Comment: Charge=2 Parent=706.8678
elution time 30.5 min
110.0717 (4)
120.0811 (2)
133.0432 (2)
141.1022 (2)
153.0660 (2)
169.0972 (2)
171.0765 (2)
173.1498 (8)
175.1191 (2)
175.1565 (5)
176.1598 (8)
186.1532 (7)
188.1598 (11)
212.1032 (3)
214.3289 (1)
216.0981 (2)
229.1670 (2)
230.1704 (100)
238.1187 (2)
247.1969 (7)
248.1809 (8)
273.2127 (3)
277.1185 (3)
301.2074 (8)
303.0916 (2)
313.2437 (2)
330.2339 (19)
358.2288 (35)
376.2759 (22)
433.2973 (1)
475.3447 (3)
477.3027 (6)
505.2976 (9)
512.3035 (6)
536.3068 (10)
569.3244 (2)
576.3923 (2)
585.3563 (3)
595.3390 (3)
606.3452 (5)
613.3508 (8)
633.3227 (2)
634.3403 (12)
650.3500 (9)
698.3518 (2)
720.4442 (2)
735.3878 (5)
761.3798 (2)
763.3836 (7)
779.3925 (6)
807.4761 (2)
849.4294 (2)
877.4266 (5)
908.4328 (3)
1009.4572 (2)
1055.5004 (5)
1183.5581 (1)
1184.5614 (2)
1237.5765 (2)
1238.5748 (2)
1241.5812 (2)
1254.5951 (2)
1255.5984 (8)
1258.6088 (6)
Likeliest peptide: (+229.16)-QFEENC(+57.02)K(+229.16)
Confidence: 99%
Formula: C55[13C]8H99N13[15N]2O19S
Calculated mass: 1411.7171 Da
Mass error: +2.8 ppm
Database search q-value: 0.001
Protein match: Apurinic-apyrimidinic endonuclease 1 (APN1, Q8IE02)
Position in protein: 362-368
Observed mass: 1411.721 Da
Order taken from the database: none
Fragment matches:
110.0717 (4) [n/a]
120.0811 (2) [imm. F]
133.0432 (2) [imm. C(cam)]
141.1022 (2) [n/a]
153.0660 (2) [n/a]
169.0972 (2) [n/a]
171.0765 (2) [n/a]
173.1498 (8) [n/a]
175.1191 (2) [n/a]
175.1565 (5) [n/a]
176.1598 (8) [n/a]
186.1532 (7) [n/a]
188.1598 (11) [n/a]
212.1032 (3) [n/a]
214.3289 (1) [n/a]
216.0981 (2) [n/a]
229.1670 (2) [n/a]
230.1704 (100) [tag ion]
238.1187 (2) [n/a]
247.1969 (7) [n/a]
248.1809 (8) [n/a]
273.2127 (3) [n/a]
277.1185 (3) [n/a]
301.2074 (8) [n/a]
303.0916 (2) [n/a]
313.2437 (2) [n/a]
330.2339 (19) [a(1)]
358.2288 (35) [b(1)]
376.2759 (22) [y(1)]
433.2973 (1) [n/a]
475.3447 (3) [n/a]
477.3027 (6) [a(2)]
505.2976 (9) [b(2)]
512.3035 (6) [n/a]
536.3068 (10) [y(2)]
569.3244 (2) [n/a]
576.3923 (2) [n/a]
585.3563 (3) [n/a]
595.3390 (3) [n/a]
606.3452 (5) [a(3)]
613.3508 (8) [n/a]
633.3227 (2) [y(3)-NH3]
634.3403 (12) [b(3)]
650.3500 (9) [y(3)]
698.3518 (2) [prec-NH3^2]
720.4442 (2) [n/a]
735.3878 (5) [a(4)]
761.3798 (2) [y(4)-H2O]
763.3836 (7) [b(4)]
779.3925 (6) [y(4)]
807.4761 (2) [n/a]
849.4294 (2) [a(5)]
877.4266 (5) [b(5)]
908.4328 (3) [y(5)]
1009.4572 (2) [n/a]
1055.5004 (5) [y(6)]
1183.5581 (1) [n/a]
1184.5614 (2) [n/a]
1237.5765 (2) [n/a]
1238.5748 (2) [n/a]
1241.5812 (2) [n/a]
1254.5951 (2) [n/a]
1255.5984 (8) [n/a]
1258.6088 (6) [n/a]

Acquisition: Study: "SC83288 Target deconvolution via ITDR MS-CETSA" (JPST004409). Source species: Plasmodium falciparum. Experimental condition: run type: fraction series; material: live cells; treatment: SC83288 dose series and vehicle (DMSO); thermal challenge temperature: 37 °C; TMT channels: 10-point SC83288 concentration range and DMSO; fraction: 8. The peptides result from digestion with trypsin. The instrument in this experiment was Q Exactive; ions were fragmented by HCD.